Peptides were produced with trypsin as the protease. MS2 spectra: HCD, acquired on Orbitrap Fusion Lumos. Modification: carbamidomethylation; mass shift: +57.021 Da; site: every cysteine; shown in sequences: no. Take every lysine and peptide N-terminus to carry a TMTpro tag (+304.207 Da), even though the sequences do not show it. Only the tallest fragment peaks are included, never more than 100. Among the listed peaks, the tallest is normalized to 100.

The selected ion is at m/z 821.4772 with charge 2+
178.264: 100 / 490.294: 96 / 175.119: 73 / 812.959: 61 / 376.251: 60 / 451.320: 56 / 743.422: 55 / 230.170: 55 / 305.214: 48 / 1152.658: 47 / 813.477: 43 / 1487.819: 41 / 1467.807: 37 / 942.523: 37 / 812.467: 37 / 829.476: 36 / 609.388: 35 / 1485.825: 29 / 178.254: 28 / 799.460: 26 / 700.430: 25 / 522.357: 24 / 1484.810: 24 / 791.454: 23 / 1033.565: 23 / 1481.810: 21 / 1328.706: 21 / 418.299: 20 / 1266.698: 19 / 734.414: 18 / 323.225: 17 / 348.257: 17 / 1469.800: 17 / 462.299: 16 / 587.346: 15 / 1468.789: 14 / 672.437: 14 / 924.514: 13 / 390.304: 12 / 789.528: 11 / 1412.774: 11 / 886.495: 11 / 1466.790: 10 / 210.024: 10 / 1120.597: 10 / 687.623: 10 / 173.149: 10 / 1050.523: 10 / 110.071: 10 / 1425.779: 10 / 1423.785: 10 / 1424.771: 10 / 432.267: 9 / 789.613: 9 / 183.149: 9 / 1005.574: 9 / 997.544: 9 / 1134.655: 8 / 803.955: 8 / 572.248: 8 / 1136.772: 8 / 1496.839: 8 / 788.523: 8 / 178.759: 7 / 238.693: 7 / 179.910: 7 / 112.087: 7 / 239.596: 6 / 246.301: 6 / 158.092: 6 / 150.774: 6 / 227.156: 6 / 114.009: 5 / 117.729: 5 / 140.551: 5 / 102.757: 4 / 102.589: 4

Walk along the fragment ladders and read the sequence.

Charge 2+ and m/z 821.4772 put the neutral mass of the precursor at 1640.940 Da.

y-ion ladder, read starting at the C-terminus, from H2O plus a proton (19.018):
y1 451.320: +432.302 = K(+304.21)
y2 522.357: +71.037 = A
y3 609.388: +87.031 = S
y5 813.477: +204.089 = possibly F + G
y6 942.523: +129.046 = maybe E
y8 1152.658: +210.135 = possibly L/I + P
y9 1266.698: +114.040 = N
How far from the last y ion to MH+? 375.25 = A with the terminal +304.21

b-ion ladder, read starting at the N-terminus, from a single proton (1.007):
b1 376.251: +375.244 = A with the terminal +304.21
b2 490.294: +114.043 = N
b3 587.346: +97.052 = P
b4 700.430: +113.084 = L/I
b5 829.476: +129.046 = maybe E
b6 886.495: +57.019 = G
b7 1033.565: +147.070 = F
b8 1120.597: +87.032 = S
Mass difference, last b ion to MH+ minus H2O: 503.34 = possibly A + K(+304.21)

Combined: ANPL<129.046>GFSAK. These steps give only the mass of each gap. L is written for L/I.

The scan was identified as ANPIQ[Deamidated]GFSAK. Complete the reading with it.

129.046 = Q[Deamidated] (calculated 129.043)
The whole peptide comes to 1640.938 Da, against 1640.940 measured.

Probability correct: 99%
Labelled peaks: tag ion = 305.214; a1 = 348.257; b1 = 376.251; y1 = 451.320; a2 = 462.299; b2 = 490.294; y2 = 522.357; b3 = 587.346; y3 = 609.388; a4 = 672.437; b4 = 700.430; precursor-18^2+ = 812.467; precursor-17^2+ = 812.959; y5 = 813.477; b5 = 829.476; b6 = 886.495; y6-18 = 924.514; y6 = 942.523; a7 = 1005.574; b7 = 1033.565; b8 = 1120.597; y8-18 = 1134.655; y8 = 1152.658; y9 = 1266.698